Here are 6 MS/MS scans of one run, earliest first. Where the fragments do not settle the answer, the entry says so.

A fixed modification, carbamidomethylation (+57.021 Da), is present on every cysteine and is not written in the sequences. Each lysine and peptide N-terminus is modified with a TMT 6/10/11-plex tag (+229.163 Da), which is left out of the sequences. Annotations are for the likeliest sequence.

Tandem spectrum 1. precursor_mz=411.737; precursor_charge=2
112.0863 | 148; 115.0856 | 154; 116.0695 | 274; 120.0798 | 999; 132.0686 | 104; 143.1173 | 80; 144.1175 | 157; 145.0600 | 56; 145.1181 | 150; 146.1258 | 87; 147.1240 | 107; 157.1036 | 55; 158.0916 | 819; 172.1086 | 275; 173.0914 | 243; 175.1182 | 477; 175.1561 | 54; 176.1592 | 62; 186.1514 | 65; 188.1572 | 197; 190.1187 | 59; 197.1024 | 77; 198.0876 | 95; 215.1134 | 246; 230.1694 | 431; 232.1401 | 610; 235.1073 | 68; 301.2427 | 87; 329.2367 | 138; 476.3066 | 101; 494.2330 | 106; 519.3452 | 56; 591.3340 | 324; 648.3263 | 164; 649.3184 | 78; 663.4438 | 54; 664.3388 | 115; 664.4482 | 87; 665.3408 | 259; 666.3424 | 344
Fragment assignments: none
Ranking: no peptide assigned
Precursor neutral mass: 821.459 Da

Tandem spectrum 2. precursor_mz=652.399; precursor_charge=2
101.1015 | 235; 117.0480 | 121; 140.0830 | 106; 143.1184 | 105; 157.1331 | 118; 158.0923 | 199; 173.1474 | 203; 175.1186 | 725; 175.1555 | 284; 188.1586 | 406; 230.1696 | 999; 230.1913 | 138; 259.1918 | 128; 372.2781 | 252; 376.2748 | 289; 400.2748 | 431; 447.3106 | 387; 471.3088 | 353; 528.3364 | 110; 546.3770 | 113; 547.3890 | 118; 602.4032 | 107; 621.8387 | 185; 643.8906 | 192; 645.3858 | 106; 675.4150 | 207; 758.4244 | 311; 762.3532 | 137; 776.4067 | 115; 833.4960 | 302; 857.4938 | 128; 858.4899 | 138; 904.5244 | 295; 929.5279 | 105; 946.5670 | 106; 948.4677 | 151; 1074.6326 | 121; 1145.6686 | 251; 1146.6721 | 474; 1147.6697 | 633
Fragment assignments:
376.2748: y1 +K
447.3106: y2 +A
546.3770: y3 +V
675.4150: y4 +E
833.4960: y6 +GT
904.5244: y7 +A
400.2748: b2 +GI
471.3088: b3 +A
528.3364: b4 +G
758.4244: b6 +TE
857.4938: b7 +V
259.1918: a1
372.2781: a2
643.8906: prec-NH3^2+
230.1696: whole tag
858.4899: b7 M+1
Ranking:
  GIAGTEVAK, 0.95
Molecular formula: C52[13C]8H104N12[15N]2O17
Theoretical neutral mass: 1302.7913 Da
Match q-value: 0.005
Precursor neutral mass: 1302.783 Da
Residues whose order the peaks leave open: G1-I2

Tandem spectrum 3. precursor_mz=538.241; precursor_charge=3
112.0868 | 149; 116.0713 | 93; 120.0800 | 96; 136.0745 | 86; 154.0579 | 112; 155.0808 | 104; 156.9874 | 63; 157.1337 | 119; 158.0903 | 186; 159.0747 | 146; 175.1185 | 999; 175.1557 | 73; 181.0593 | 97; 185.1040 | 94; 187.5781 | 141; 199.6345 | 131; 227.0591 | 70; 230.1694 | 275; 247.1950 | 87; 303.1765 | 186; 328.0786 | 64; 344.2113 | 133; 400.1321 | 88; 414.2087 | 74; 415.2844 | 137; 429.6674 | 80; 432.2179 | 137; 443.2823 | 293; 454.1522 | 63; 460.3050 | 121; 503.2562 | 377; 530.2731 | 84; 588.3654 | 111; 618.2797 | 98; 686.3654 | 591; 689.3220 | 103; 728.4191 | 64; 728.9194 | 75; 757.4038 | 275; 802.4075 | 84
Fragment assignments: none
Ranking: unknown
Precursor neutral mass: 1611.701 Da

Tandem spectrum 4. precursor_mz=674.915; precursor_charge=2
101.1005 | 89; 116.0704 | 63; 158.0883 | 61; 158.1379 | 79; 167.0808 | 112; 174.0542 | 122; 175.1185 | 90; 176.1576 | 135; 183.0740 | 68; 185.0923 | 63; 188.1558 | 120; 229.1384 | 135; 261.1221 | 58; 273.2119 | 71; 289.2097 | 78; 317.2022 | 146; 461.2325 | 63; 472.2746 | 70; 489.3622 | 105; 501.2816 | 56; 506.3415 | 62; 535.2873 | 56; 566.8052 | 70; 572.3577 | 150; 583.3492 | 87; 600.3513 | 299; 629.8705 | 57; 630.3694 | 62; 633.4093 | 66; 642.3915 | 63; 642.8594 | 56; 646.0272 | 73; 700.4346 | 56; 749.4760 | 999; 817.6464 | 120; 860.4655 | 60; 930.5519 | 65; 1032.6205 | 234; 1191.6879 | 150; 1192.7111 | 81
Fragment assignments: none
Ranking: no confident match
Precursor neutral mass: 1347.815 Da

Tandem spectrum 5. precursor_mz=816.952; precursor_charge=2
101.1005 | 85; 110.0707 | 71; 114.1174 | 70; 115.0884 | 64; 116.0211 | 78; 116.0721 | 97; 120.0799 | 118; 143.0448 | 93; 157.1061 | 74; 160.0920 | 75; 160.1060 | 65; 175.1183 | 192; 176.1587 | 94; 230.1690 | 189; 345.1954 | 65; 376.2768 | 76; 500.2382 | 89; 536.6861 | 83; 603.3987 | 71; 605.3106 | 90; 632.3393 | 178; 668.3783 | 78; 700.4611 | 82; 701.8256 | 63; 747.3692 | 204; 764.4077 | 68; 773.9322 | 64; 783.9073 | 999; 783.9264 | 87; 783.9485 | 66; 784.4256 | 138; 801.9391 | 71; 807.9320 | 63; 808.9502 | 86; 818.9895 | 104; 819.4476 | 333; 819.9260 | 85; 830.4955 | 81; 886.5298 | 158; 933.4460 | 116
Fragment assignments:
376.2768: y1 +K
603.3987: y3 +QV
886.5298: y5 +WP
345.1954: b1 +D
632.3393: b4 +SSI
747.3692: b5 +D
933.4460: b6 +W
230.1690: whole tag
Ranking:
  DSSIDWPQVK, 0.85
  other, 0.15
Molecular formula: C68[13C]8H119N15[15N]2O22
Theoretical neutral mass: 1631.8925 Da
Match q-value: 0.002
Precursor neutral mass: 1631.889 Da
Residues whose order the peaks leave open: S2-I4, Q8-V9

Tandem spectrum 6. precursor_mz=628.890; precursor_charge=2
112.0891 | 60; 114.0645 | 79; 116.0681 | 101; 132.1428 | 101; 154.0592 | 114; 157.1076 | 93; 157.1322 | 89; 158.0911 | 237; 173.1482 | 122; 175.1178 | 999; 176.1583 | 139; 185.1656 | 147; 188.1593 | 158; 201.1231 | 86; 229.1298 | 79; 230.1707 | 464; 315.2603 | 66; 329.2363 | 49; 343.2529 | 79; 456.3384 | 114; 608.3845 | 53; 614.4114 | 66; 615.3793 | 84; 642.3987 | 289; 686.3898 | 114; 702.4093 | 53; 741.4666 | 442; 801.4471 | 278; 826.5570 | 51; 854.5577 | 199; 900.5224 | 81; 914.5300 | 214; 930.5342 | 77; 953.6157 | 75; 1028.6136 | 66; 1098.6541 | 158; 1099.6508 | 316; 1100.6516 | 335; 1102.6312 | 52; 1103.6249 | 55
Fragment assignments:
175.1178: y1 +R
615.3793: y5
801.4471: y7 +GE
914.5300: y8 +I
343.2529: b1 +L
456.3384: b2 +I
642.3987: b4 +GE
741.4666: b5 +V
854.5577: b6 +L
953.6157: b7 +V
157.1076: y1-H2O
158.0911: y1-NH3
315.2603: a1
826.5570: a6
230.1707: whole tag
Ranking:
  LIGEVLVER, 0.95
Molecular formula: C54[13C]4H102N13[15N]O16
Theoretical neutral mass: 1255.7703 Da
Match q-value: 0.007
Precursor neutral mass: 1255.765 Da
Residues whose order the peaks leave open: G3-E4

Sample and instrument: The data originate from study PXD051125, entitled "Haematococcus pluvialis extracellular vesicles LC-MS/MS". Recorded for this sample: organism: Haematococcus pluvialis; material: extracellular vesicles from culture medium; treatment: high light (350 µmol/m2/s) and sodium acetate (45 mM) stress; extract: exosome protein extraction kit, tryptic peptides; method: TMT labelling, HPLC fractionation, LC-MS/MS. Protein cleavage by trypsin.